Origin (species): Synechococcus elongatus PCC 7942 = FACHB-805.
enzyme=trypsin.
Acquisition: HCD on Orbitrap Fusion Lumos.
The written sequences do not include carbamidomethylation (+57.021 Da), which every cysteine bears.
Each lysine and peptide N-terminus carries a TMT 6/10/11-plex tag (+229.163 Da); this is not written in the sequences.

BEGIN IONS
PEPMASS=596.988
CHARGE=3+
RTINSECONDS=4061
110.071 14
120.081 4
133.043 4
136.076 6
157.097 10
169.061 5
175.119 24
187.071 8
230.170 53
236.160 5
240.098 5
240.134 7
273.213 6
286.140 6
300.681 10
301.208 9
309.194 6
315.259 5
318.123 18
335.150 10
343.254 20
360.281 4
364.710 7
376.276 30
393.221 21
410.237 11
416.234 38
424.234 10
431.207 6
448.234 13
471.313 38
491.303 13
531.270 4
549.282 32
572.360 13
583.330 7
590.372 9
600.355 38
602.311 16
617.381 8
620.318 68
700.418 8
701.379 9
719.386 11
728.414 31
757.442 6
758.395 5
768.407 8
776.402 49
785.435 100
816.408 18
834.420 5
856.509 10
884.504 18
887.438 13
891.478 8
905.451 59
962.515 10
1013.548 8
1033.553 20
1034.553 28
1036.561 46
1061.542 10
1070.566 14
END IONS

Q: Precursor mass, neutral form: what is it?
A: With 1.00728 as the proton mass, (m/z − 1.00728) × 3 = 1787.942 Da.

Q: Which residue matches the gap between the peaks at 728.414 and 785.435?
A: The gap comes to 57.021. The residue that fits is glycine (G), residue mass 57.021.

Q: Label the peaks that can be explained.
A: 175.12 y1, 335.15 y2, 448.23 y3, 549.28 y4, 620.32 y5, 719.39 y6, 776.40 y7, 905.45 y8, 1061.54 y10, 531.27 y10²⁺, 343.25 b1, 471.31 b2, 600.36 b3, 728.41 b4, 785.44 b5, 884.50 b6, 1013.55 b7, 1070.57 b8, 318.12 y2-NH3, 431.21 y3-NH3, 602.31 y5-H2O, 701.38 y6-H2O, 758.40 y7-H2O, 887.44 y8-H2O, 583.33 b3-NH3, 768.41 b5-NH3, 315.26 a1, 572.36 a3, 700.42 a4, 757.44 a5, 856.51 a6, 157.10 int(GV), 169.06 int(EG-H2O), 187.07 int(EG), 286.14 int(GVE), 133.04 immonium C(cam), 230.17 intact tag

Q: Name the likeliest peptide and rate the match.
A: LQEQGVEGVATLCR
Est. probability: 99%

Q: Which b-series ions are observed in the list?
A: b1, b2, b3, b4, b5, b6, b7 and b8.

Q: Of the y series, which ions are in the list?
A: y1, y2, y3, y4, y5, y6, y7, y8 and y10.

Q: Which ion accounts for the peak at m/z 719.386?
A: For m/z 719.386, the assignment is y6: the last 6 residues (VATLCR), charge 1+.